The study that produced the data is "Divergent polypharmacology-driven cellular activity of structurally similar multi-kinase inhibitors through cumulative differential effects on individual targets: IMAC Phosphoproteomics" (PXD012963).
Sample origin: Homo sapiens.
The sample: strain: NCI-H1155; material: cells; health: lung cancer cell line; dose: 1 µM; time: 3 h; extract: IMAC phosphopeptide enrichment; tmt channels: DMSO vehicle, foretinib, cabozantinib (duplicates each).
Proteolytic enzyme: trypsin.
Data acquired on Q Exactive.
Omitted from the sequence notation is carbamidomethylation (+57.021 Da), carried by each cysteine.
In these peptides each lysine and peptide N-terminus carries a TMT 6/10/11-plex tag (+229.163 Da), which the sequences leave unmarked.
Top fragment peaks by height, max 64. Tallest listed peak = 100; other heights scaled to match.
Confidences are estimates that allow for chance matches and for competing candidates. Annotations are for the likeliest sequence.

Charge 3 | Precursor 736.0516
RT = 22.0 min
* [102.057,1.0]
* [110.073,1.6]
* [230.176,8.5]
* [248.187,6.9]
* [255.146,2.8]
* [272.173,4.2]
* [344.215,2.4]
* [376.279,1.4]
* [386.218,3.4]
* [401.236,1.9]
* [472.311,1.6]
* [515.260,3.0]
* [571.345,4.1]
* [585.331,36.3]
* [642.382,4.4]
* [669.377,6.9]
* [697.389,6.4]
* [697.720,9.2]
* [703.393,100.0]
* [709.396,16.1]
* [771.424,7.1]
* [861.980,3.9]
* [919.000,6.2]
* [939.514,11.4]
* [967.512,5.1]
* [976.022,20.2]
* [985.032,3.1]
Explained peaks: y2 +PR (272.173), y3 +N (386.218), y4 +E (515.260), y8^2 (585.331), b1 +N (344.215), b2 +G (401.236), b4 +VA (571.345), b5 +A (642.382), b6 +E (771.424), y2-NH3 (255.146), y10-H3PO4^2 (669.377), b8-H3PO4 (939.514), b13-H3PO4^2 (861.980), b14-H3PO4^2 (919.000), a3 (472.311), parent-H3PO4^3 (703.393), Imm-E (102.057)
First choice: NGVAAEVS(ph)PAKEENPR (confident, 99%)
PTMs: phosphorylation on S8
Elemental formula: C85[13C]8H155N24[15N]2O33P
Calculated mass: 2205.1197 Da
Mass error: +6.0 ppm
Matched intensity: 72%
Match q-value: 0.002
From protein: HIRA-interacting protein 3 (HIRIP3, Q9BW71)
Taxon: Homo sapiens
Order not fixed by the main ion series: V3-A4, V7-S8, P9-E12, P15-R16